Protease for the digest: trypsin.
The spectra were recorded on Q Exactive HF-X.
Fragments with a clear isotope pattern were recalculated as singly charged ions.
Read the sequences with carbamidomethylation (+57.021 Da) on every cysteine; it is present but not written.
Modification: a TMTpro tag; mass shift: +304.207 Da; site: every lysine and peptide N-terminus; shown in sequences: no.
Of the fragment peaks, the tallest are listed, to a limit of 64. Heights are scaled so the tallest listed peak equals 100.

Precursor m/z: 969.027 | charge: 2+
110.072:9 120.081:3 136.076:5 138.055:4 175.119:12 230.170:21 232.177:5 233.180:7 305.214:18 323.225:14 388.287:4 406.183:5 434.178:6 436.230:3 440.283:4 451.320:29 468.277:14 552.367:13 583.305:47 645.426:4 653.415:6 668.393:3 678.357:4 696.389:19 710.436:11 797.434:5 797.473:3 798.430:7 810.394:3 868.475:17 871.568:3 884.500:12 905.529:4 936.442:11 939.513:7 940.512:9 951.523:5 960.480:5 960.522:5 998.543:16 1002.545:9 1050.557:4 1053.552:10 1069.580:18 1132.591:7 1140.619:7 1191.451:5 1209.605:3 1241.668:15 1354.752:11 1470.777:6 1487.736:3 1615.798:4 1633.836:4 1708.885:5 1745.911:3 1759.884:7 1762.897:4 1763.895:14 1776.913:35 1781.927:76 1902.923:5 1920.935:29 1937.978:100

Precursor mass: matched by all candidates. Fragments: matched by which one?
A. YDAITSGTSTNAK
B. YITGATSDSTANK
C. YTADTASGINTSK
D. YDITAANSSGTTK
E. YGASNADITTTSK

Option D: YDITAANSSGTTK. Totals of matched b and y ions: 6 for A, 4 for B, 2 for C, 18 for D and 2 for E.

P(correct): 99%
Annotation:
- 136.076: imm(Y)
- 305.214: cleaved tag
- 440.283: a1
- 451.320: y1
- 468.277: b1
- 552.367: y2
- 583.305: b2
- 653.415: y3
- 668.393: a3
- 696.389: b3
- 710.436: y4
- 797.434: b4
- 797.473: y5
- 868.475: b5
- 884.500: y6
- 939.513: b6
- 960.522: precursor-NH3++
- 998.543: y7
- 1053.552: b7
- 1069.580: y8
- 1140.619: y9
- 1209.605: b9-H2O
- 1241.668: y10
- 1354.752: y11